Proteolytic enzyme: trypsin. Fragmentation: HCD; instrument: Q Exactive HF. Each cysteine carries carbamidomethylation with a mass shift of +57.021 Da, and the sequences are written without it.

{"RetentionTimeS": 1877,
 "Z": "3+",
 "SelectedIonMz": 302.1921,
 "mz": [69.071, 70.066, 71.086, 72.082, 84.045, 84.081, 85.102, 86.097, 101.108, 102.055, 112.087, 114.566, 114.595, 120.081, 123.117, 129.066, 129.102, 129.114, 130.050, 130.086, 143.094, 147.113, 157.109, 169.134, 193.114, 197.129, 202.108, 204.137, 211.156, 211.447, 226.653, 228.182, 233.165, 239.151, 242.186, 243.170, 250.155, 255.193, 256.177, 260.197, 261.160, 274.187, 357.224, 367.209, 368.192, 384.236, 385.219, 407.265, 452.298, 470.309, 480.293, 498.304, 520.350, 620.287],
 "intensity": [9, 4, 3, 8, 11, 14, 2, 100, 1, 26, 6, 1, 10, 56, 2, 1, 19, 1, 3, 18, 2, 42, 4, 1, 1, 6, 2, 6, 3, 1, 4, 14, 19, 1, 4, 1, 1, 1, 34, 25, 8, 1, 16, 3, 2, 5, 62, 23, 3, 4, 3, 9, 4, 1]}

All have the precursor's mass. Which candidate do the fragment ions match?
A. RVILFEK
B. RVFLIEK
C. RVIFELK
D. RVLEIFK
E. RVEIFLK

Pick E, RVEIFLK.

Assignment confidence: firm, 98%
Marked peaks: 72.082 = immonium V; 84.045 = immonium E-18; 84.081 = immonium K-17; 86.097 = immonium L/I; 101.108 = immonium K; 102.055 = immonium E; 112.087 = immonium R-17; 120.081 = b(2)-17^2+; 129.102 = y(1)-18; 129.114 = a(1); 130.086 = y(1)-17; 147.113 = y(1); 193.114 = b(3)^2+; 204.137 = y(3)^2+; 228.182 = a(2); 233.165 = internal-IF-28; 239.151 = b(2)-17; 242.186 = y(2)-18; 243.170 = y(2)-17; 256.177 = b(2); 260.197 = y(2); 261.160 = internal-IF; 357.224 = a(3); 367.209 = b(3)-18; 368.192 = b(3)-17; 385.219 = b(3); 407.265 = y(3); 470.309 = a(4); 480.293 = b(4)-18; 498.304 = b(4); 520.350 = y(4)